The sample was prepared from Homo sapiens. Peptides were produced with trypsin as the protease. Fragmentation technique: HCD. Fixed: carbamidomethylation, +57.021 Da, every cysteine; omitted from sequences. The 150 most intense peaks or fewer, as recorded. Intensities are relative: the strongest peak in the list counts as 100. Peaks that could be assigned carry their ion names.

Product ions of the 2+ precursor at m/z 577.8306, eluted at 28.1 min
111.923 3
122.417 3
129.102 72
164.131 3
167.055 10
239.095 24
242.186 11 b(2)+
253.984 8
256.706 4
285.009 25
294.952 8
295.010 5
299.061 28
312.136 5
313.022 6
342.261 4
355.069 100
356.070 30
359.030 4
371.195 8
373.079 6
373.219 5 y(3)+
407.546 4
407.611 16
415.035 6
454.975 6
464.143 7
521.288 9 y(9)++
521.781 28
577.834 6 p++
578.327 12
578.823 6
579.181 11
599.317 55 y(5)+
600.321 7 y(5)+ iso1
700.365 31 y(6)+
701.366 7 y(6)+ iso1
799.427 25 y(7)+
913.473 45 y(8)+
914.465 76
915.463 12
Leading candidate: IKNVTPEPTR
Estimated probability: 99%
PTMs: none
Calculated monoisotopic mass: 1153.6455 Da
Source protein: Epidermal growth factor-like protein 6 (EGFL6, Q8IUX8)
Protein positions: 296-305
Taxon: Homo sapiens
Measured neutral mass: 1153.647 Da